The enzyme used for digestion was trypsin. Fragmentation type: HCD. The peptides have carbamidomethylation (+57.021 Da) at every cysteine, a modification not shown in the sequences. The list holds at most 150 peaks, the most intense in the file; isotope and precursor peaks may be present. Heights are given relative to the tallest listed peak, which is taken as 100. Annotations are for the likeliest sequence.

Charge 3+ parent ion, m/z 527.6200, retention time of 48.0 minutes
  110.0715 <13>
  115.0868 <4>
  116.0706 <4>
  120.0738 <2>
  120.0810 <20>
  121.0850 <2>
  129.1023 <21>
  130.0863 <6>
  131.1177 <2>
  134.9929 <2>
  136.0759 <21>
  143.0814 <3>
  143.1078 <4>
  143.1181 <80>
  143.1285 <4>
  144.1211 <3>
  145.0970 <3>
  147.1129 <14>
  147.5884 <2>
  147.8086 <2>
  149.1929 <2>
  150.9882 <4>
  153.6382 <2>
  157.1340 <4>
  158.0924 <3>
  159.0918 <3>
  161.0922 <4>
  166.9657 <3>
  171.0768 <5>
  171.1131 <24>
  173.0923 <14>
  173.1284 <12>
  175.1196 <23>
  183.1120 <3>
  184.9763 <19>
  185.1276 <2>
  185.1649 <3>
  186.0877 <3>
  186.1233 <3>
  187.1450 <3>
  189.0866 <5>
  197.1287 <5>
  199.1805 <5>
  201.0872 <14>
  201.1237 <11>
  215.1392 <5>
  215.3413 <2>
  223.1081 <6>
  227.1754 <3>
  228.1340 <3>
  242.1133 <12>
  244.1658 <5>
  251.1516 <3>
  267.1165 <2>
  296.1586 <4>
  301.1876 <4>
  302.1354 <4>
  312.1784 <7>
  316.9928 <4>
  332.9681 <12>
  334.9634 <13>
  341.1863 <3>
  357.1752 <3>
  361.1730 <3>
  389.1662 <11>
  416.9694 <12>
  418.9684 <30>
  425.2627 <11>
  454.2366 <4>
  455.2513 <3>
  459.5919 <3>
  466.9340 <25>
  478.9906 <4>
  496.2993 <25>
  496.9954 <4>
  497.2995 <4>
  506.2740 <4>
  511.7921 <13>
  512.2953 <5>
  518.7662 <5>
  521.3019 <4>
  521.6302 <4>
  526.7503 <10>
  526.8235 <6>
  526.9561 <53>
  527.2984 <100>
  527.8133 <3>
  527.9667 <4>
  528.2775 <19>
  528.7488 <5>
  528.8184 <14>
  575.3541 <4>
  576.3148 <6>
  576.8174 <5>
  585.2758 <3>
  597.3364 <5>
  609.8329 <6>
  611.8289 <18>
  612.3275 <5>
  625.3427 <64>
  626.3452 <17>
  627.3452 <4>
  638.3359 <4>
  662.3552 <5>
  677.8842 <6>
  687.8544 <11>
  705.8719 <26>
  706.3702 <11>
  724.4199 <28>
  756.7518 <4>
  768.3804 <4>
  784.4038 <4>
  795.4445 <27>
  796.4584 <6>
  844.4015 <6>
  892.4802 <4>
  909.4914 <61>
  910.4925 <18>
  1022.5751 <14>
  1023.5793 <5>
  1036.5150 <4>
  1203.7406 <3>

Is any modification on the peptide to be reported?
Modifications to report: none.

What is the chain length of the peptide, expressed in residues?
Peptide length = 15 residues.

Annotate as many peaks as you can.
175.12 -> y1 +R | 312.18 -> y2 +H | 425.26 -> y3 +I | 496.30 -> y4 +A | 625.34 -> y5 +E | 795.44 -> y7 +AV | 909.49 -> y8 +N | 455.25 -> y8++ | 1022.58 -> y9 +I | 511.79 -> y9++ | 576.31 -> y10++ +E | 611.83 -> y11++ +A | 662.36 -> y12++ +T | 705.87 -> y13++ +S | 171.11 -> b2 +GL | 158.09 -> y1-NH3 | 341.19 -> b4-H2O | 143.12 -> a2 | 145.10 -> int TA-CO | 157.13 -> int AI-CO | 161.09 -> int ST-CO | 171.08 -> int ST-H2O | 173.09 -> int TA | 173.13 -> int LS-CO | 183.11 -> int LS-H2O | 185.13 -> int AI | 186.09 -> int NA | 189.09 -> int ST | 201.09 -> int AE | 201.12 -> int LS | 228.13 -> int IN | 251.15 -> int IH | 302.14 -> int TAE | 357.18 -> int EIN | 389.17 -> int STAE | 110.07 -> imm. H | 144.12 -> a2 isotope | 497.30 -> y4 isotope | 512.30 -> y9++ isotope | 576.82 -> y10++ isotope | 612.33 -> y11++ isotope | 626.35 -> y5 isotope | 627.35 -> y5 2nd isotope | 706.37 -> y13++ isotope | 910.49 -> y8 isotope | 1023.58 -> y9 isotope

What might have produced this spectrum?
GLSTAEINAVEAIHR [99%]

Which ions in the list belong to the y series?
y1, y2, y3, y4, y5, y7, y8, y9, y10, y11, y12 and y13.

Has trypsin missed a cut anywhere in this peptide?
No missed cleavages.

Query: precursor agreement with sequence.
m/z calculated: 527.6179. Resulting error: +4.0 ppm.

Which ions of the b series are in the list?
b2.